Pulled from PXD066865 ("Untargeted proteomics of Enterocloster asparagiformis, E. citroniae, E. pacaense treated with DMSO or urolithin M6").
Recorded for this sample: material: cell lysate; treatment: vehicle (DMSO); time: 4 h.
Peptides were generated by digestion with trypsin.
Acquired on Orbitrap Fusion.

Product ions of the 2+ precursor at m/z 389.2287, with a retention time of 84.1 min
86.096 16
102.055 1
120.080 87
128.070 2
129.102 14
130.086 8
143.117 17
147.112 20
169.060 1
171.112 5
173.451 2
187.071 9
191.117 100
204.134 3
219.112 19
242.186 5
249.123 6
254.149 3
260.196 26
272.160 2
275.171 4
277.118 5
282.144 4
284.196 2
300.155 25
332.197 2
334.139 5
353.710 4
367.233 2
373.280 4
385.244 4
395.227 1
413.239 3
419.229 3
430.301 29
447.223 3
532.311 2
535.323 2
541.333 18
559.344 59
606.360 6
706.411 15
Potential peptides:
* AFEGLLK: 99%
Mods: none
Chemical formula: C37H60N8O10
Measured neutral mass: 776.443 Da
Order not shown by the fragments: none
Ions assigned: 191.12 (a(2)) | 120.08 (Imm-F) | 559.34 (y(5)) | 430.30 (y(4)) | 260.20 (y(2)) | 300.16 (internal EGL) | 147.11 (y(1)) | 219.11 (b(2)) | 541.33 (y(5)-H2O) | 143.12 (internal GL-CO) | 86.10 (Imm-L/I) | 706.41 (y(6)) | 129.10 (y(1)-H2O) | 187.07 (internal EG) | 130.09 (y(1)-NH3) | 249.12 (internal FE-CO) | 334.14 (internal FEG) | 277.12 (internal FE) | 171.11 (internal GL) | 242.19 (y(2)-H2O) | 353.71 (y(6)++) | 373.28 (y(3)) | 282.14 (internal EGL-H2O) | 447.22 (internal FEGL) | 413.24 (internal EGLL) | 284.20 (internal GLL) | 102.06 (Imm-E) | 169.06 (internal EG-H2O)